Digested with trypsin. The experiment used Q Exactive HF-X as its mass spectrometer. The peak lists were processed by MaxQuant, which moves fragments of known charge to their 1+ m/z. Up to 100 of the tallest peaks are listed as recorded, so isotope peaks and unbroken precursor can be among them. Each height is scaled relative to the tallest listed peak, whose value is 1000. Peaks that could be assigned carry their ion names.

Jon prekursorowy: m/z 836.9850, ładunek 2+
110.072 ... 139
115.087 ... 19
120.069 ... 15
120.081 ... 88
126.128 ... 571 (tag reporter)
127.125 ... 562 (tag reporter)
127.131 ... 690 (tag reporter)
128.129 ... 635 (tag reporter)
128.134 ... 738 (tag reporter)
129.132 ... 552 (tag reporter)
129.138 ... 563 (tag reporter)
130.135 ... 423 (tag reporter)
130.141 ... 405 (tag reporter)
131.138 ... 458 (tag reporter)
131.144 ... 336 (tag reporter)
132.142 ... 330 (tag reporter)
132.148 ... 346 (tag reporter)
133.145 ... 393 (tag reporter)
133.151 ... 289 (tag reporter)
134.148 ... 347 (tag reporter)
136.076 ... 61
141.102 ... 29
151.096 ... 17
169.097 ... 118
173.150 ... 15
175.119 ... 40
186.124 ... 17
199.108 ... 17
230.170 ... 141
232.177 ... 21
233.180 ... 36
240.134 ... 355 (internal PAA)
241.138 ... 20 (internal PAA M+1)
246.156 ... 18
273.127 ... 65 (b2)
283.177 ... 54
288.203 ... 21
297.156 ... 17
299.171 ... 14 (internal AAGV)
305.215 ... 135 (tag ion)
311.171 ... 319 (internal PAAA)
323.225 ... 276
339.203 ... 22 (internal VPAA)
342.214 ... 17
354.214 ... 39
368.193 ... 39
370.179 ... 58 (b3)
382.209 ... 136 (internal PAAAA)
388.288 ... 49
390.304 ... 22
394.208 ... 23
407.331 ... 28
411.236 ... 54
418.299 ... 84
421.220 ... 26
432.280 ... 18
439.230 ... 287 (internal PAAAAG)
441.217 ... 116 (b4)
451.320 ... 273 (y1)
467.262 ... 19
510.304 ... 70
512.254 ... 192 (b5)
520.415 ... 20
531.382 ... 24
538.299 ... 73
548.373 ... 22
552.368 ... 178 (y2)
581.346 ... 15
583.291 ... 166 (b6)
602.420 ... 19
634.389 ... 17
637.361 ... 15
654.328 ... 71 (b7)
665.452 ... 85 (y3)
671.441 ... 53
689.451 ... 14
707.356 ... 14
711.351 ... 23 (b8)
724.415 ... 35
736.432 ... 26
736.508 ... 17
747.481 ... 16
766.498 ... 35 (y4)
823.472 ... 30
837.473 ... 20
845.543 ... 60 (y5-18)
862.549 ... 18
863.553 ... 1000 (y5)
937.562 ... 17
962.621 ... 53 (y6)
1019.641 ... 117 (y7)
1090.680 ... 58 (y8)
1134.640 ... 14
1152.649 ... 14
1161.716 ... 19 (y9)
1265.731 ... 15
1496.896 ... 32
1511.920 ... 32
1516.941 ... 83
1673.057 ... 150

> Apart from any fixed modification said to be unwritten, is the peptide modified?
Yes, this peptide carries acetylation on the N-terminus and a TMTpro tag on K14.

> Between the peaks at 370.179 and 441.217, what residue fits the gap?
For a gap of 71.038, the match is alanine (A), with residue mass 71.037.

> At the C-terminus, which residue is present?
K = lysine.

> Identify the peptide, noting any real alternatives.
(+42.01)-MVPAAAAGVPTLTK(+304.21)
Assignment confidence: 99%

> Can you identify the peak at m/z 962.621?
Identity of m/z 962.621: y6 - the last 6 residues (VPTLTK), charge 1+.

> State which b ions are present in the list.
b2, b3, b4, b5, b6, b7 and b8.